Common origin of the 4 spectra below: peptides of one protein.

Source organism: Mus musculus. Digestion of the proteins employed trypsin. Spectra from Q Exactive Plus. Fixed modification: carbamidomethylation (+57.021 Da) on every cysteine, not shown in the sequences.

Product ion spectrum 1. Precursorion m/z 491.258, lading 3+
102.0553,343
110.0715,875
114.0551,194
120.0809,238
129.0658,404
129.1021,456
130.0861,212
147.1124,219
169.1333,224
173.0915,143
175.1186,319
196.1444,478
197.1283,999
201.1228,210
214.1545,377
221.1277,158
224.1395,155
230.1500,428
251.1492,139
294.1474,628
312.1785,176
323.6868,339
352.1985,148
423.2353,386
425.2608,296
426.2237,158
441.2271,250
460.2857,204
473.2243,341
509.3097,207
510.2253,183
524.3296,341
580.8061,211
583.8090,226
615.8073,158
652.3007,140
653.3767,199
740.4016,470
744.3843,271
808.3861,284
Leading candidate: QIATLHAQVTDM[+15.9949]K, probability 99%
Peak annotations: [(110.0715, "imm H"), (129.1021, "y1-H2O"), (130.0861, "y1-NH3"), (147.1124, "y1"), (214.1545, "a2"), (224.1395, "b2-H2O"), (230.1500, "y2-CH4SO"), (294.1474, "y2"), (323.6868, "b6-H2O^2+"), (352.1985, "internal TLH"), (423.2353, "b8-H2O^2+"), (441.2271, "y8-CH4SO^2+"), (473.2243, "y8^2+"), (509.3097, "b5-H2O"), (510.2253, "y4"), (580.8061, "b11-H2O^2+"), (583.8090, "y11-CH4SO^2+"), (615.8073, "y11^2+"), (744.3843, "y7-CH4SO"), (808.3861, "y7")]

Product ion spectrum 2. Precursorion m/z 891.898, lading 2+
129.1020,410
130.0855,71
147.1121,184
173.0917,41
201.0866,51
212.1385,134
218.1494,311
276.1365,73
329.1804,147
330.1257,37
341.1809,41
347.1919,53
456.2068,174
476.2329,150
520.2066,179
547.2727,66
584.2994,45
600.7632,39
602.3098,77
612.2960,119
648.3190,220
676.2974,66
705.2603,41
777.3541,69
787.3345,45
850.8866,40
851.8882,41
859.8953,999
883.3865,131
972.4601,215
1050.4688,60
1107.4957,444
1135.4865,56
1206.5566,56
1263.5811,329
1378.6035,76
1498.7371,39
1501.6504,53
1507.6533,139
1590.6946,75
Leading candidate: KM[+15.9949]EDGVGCLETAEEAK, probability 99%
Peak annotations: [(129.1020, "y1-H2O"), (130.0855, "y1-NH3"), (147.1121, "y1"), (173.0917, "internal TA"), (201.0866, "internal AE"), (212.1385, "b2-CH4SO"), (218.1494, "y2"), (276.1365, "b2"), (329.1804, "y3-H2O"), (330.1257, "internal AEE"), (341.1809, "b3-CH4SO"), (347.1919, "y3"), (456.2068, "b4-CH4SO"), (476.2329, "y4"), (520.2066, "b4"), (547.2727, "y5"), (612.2960, "b6-CH4SO"), (648.3190, "y6"), (676.2974, "b6"), (777.3541, "y7"), (859.8953, "prec-CH4SO^2+"), (883.3865, "prec-NH3^2+"), (1050.4688, "y9"), (1107.4957, "y10"), (1135.4865, "b10"), (1206.5566, "y11"), (1263.5811, "y12"), (1378.6035, "y13"), (1501.6504, "b14-CH4SO"), (1507.6533, "y14"), (1590.6946, "y15-CH4SO")]

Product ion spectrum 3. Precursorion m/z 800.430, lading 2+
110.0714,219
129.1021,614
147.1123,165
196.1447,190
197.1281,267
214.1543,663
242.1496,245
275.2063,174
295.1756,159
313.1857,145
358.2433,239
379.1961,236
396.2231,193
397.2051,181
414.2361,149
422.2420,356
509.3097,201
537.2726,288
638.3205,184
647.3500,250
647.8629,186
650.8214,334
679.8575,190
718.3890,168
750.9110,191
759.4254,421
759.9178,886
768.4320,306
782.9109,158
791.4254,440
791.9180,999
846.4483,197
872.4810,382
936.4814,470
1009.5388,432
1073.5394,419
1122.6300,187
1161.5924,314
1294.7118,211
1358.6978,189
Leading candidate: QIATLHAQVTDM[+15.9949]KK, probability 99%
Peak annotations: [(110.0714, "imm H"), (129.1021, "y1-H2O"), (147.1123, "y1"), (214.1543, "a2"), (242.1496, "b2"), (275.2063, "y2"), (295.1756, "b3-H2O"), (313.1857, "b3"), (358.2433, "y3-CH4SO"), (396.2231, "b4-H2O"), (397.2051, "b4-NH3"), (414.2361, "b4"), (422.2420, "y3"), (509.3097, "b5-H2O"), (537.2726, "y4"), (638.3205, "y5"), (647.3500, "b6-NH3"), (647.8629, "y12-CH4SO^2+"), (679.8575, "y12^2+"), (718.3890, "b7-NH3"), (768.4320, "prec-CH4SO^2+"), (791.4254, "prec-H2O^2+"), (791.9180, "prec-NH3^2+"), (846.4483, "b8-NH3"), (872.4810, "y8-CH4SO"), (936.4814, "y8"), (1009.5388, "y9-CH4SO"), (1073.5394, "y9"), (1122.6300, "y10-CH4SO"), (1161.5924, "b11-NH3"), (1294.7118, "y12-CH4SO"), (1358.6978, "y12")]

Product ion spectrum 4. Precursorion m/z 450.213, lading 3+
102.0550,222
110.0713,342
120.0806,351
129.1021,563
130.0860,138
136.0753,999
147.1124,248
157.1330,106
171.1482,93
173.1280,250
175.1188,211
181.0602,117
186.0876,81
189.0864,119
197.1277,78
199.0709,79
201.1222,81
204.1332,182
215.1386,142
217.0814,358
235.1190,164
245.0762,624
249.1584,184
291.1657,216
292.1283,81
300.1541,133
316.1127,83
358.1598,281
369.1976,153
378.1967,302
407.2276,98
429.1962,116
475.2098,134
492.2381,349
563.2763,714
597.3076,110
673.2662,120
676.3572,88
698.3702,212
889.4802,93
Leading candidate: DELADEIANSSGK, probability 99%
Peak annotations: [(102.0550, "imm E"), (129.1021, "y1-H2O"), (130.0860, "y1-NH3"), (147.1124, "y1"), (186.0876, "internal AN"), (204.1332, "y2"), (217.0814, "a2"), (245.0762, "b2"), (291.1657, "y3"), (300.1541, "internal LAD"), (316.1127, "internal ADE"), (358.1598, "b3"), (378.1967, "y4"), (429.1962, "b4"), (475.2098, "y5-NH3"), (492.2381, "y5"), (563.2763, "y6"), (673.2662, "b6"), (676.3572, "y7")]

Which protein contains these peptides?
Myosin-9 (Myh9, Q8VDD5).